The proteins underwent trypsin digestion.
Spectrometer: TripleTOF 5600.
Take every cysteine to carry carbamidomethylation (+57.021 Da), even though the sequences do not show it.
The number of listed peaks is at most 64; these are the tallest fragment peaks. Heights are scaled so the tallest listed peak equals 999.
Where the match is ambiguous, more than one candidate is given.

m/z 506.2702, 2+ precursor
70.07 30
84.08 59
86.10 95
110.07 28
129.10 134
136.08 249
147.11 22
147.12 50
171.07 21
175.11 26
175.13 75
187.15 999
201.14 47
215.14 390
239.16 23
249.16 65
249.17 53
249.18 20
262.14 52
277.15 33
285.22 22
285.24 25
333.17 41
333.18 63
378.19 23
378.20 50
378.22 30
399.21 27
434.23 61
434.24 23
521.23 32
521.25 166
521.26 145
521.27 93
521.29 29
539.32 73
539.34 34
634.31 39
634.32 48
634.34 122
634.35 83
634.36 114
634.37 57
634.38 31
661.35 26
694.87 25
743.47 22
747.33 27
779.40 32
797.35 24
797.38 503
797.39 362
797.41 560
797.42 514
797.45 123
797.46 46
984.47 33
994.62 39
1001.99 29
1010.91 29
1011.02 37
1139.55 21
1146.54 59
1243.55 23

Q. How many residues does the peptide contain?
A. Peptide length = 9 residues.

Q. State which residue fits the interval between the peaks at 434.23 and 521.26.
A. The observed gap, 87.03, agrees with the residue mass of serine (S), 87.03.

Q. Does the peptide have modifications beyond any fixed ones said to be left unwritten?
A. No modification to report.

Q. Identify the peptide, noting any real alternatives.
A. TLYLSTADK (high, 99%)

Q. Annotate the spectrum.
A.
187.15,a2
797.41,y7
215.14,b2
136.08,imm Y
521.26,y5
129.10,y1-H2O
634.34,y6
86.10,imm L/I
333.18,y3
434.23,y4
262.14,y2
378.20,b3
779.40,y7-H2O
399.21,y7++
661.35,b6-H2O

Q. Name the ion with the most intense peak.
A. Ion: a2. m/z: 187.15. Corresponds to the first 2 residues (TL), charge 1+, minus CO.

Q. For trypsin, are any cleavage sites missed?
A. No missed cleavages.

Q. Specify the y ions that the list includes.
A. y2, y3, y4, y5, y6 and y7.

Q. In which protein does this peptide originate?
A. Peptidase S8 and S53, subtilisin, kexin, sedolisin (SGL43_05262, A0ABM9H3L1), residues 856 to 864; it is shared, with other genes numbering 1.